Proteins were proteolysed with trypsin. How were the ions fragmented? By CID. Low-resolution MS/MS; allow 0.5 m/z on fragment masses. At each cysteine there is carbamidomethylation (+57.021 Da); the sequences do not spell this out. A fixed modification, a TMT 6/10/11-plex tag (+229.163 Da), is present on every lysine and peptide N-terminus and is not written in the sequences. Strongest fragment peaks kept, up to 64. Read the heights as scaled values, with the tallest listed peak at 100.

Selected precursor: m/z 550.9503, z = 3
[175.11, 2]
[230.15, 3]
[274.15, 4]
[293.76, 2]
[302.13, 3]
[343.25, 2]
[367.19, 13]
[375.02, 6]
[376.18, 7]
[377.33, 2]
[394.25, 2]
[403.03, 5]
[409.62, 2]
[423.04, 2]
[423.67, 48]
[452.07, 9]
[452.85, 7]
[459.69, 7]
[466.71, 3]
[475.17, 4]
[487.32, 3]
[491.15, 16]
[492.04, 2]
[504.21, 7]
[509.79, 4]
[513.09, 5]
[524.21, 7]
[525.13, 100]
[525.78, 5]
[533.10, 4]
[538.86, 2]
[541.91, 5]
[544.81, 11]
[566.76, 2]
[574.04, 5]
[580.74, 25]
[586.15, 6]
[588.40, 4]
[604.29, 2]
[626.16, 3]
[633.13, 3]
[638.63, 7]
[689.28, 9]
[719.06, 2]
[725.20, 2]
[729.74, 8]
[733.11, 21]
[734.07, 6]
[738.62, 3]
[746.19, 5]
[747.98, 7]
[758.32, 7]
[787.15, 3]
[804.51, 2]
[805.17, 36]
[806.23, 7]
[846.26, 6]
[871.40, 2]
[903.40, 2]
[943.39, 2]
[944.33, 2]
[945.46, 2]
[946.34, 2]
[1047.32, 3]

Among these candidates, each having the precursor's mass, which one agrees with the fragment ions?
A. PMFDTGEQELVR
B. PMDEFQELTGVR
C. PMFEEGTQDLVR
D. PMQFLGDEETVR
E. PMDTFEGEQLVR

D

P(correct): 0.99
Matched peaks: 274.15 (y2), 367.19 (b4^2+), 375.02 (y3), 403.03 (y7^2+), 423.67 (b5^2+), 452.07 (b6^2+), 459.69 (y8^2+), 504.21 (y4), 533.10 (y9^2+), 544.81 (p-H2O^3+), 586.15 (b3), 633.13 (y5), 638.63 (b9^2+), 689.28 (b10^2+), 729.74 (b11-H2O^2+), 733.11 (b4), 734.07 (b4 13C), 787.15 (y7-H2O), 805.17 (y7), 806.23 (y7 13C), 846.26 (b5), 903.40 (b6), 1047.32 (y9-H2O)